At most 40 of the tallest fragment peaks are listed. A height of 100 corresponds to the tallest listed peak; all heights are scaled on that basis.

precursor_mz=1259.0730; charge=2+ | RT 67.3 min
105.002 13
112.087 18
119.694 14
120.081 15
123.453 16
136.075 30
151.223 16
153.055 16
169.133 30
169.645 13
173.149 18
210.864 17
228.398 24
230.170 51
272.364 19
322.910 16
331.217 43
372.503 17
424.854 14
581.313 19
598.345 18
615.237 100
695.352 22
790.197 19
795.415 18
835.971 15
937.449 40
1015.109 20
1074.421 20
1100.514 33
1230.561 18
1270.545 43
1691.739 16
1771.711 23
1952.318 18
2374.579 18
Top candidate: [TMT6plex]-TYSNQNYFPVGSTVDYQC[Methylthio]R (prob. 0.90)
Mods: a TMT 6/10/11-plex tag on the N-terminus and methylthio (MMTS) blocking on C18
Molecular formula: C107[13C]4H162N27[15N]O35S2
Calculated mass: 2516.1303 Da
Intensity explained: 53%
Neutral mass: 2516.131 Da
Residues whose order the peaks leave open: Y2-S3, Q5-N6, P9-V10, G11-D15, Y16-R19
Peak assignments:
- 112.087: imm. R-NH3
- 120.081: imm. F
- 136.075: imm. Y
- 230.170: intact tag
- 331.217: b1
- 581.313: b3
- 615.237: y4
- 695.352: b4
- 937.449: b6
- 1074.421: y9
- 1100.514: b7
- 1230.561: b8-NH3
- 1270.545: y11

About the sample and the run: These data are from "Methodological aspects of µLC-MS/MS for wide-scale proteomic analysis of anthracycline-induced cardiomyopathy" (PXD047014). The sample was sourced from Oryctolagus cuniculus. Sample conditions: strain: New Zealand White; material: left ventricular myocardium; tmt channels: daunorubicin-treated and saline control, 3 animals each. Proteins were proteolysed with trypsin. Instrument: Q Exactive (fragmentation by HCD).